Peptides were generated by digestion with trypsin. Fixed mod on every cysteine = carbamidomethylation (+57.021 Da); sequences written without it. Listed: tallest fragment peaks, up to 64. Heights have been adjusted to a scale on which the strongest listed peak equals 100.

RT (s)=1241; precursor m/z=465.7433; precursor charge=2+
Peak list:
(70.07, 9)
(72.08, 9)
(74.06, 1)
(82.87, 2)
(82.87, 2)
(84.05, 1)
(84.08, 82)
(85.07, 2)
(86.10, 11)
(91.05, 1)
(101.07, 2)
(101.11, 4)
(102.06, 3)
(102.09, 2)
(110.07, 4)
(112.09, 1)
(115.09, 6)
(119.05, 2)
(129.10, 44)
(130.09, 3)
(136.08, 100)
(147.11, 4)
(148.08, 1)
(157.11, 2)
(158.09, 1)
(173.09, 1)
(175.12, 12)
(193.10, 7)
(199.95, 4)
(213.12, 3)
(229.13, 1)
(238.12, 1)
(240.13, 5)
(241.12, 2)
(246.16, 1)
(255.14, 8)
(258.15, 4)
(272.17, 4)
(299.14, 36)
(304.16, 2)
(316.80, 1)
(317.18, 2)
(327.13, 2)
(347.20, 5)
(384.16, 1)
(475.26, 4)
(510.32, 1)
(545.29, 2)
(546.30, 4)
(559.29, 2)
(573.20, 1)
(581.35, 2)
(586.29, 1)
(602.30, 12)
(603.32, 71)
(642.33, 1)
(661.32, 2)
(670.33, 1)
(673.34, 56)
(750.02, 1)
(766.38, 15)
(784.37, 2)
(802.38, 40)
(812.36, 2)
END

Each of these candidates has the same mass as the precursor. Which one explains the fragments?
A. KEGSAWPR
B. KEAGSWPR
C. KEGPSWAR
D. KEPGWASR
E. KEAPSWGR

B
Matched b and y ions per candidate: 5 for A, 7 for B, 5 for C, 4 for D and 5 for E.

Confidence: 99%
Labelled peaks: 70.07 = imm. P, 84.05 = imm. E-H2O, 84.08 = imm. K-NH3, 101.11 = a1, 102.06 = imm. E, 112.09 = imm. R-NH3, 157.11 = y1-H2O, 158.09 = y1-NH3, 175.12 = y1, 240.13 = b2-H2O, 241.12 = b2-NH3, 255.14 = y2-NH3, 258.15 = b2, 272.17 = y2, 545.29 = y4, 602.30 = y5, 673.34 = y6, 784.37 = y7-H2O, 802.38 = y7